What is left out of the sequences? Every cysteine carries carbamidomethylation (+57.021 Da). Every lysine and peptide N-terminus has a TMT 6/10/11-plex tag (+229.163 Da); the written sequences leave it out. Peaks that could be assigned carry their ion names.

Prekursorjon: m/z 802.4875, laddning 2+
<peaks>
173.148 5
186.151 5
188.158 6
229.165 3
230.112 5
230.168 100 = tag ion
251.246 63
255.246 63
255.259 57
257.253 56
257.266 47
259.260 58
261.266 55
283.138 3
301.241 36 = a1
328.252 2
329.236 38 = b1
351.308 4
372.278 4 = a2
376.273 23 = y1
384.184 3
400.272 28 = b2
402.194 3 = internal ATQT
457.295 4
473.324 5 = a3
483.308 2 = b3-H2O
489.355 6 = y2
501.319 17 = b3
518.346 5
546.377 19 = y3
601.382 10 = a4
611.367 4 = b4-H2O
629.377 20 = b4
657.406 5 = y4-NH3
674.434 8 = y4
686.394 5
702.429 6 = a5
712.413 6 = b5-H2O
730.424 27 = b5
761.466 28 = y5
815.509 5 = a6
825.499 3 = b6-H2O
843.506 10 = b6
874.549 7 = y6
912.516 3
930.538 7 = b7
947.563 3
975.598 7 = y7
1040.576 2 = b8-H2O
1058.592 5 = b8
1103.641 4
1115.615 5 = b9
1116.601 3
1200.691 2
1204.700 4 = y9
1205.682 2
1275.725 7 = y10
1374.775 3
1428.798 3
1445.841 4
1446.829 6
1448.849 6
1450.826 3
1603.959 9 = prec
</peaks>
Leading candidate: VATQTISQGLK
Estimated probability: 0.99
Also possible: none
Modified residues: only the fixed ones | Chemical formula: C65[13C]8H128N16[15N]2O21 | Mass error: -6.6 ppm | Intensity explained: 49% | Bond coverage: 10 of 10 | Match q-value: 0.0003 | Protein match: NADH dehydrogenase [ubiquinone] 1 alpha subcomplex subunit 6 (MGAL_10B086371, A0A8B6HE36) | Protein positions: 5-15 | Species: Mytilus galloprovincialis | Observed mass: 1602.960 Da | Stretches of unproven order: none

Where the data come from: The sample was prepared from Mytilus galloprovincialis. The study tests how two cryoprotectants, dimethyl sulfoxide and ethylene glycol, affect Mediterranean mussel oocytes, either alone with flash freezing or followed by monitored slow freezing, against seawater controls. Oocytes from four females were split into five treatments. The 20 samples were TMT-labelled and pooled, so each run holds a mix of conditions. Recorded for this sample: material: oocytes; multiplexed conditions: seawater control, DMSO 1.5 M, ethylene glycol 1.5 M, each cryoprotectant with flash freezing or monitored slow freezing; fraction: 7. Proteolytic enzyme: trypsin. Spectrometer: LTQ Orbitrap Elite.